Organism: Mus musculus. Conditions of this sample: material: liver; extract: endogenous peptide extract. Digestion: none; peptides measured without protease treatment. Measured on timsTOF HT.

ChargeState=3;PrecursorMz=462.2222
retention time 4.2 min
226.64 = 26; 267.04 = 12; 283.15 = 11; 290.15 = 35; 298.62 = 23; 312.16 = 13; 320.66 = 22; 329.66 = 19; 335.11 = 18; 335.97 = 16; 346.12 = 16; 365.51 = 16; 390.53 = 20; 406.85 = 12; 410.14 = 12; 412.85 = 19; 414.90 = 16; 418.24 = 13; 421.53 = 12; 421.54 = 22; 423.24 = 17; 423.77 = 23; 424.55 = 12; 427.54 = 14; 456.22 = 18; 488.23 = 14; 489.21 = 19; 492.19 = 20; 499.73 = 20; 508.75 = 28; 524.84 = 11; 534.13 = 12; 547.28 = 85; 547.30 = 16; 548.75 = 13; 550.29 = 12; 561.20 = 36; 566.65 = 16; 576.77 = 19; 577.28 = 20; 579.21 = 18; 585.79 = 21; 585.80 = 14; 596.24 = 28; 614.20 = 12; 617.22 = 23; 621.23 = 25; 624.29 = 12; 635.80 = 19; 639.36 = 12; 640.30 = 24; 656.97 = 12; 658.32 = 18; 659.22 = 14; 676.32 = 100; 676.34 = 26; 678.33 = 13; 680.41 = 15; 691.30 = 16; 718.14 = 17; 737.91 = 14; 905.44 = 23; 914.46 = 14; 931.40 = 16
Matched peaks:
290.15  y2
298.62  b5^2+
329.66  y5-18^2+
418.24  y3
456.22  precursor-18^3+
547.28  y4
576.77  y9-17^2+
579.21  b5-17
596.24  b5
635.80  y10^2+
658.32  y5-18
676.32  y5
Top hit: NTHQDIEEKDR
Chance of being right: 99%
Next best: n/a
Mods: none
Molecular formula: C55H89N19O23
Mass error: +5.0 ppm
Bond coverage: 6 of 10
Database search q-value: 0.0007
Taxon: Mus musculus
Measured neutral mass: 1383.645 Da
Stretches of unproven order: T2-D5, D10-R11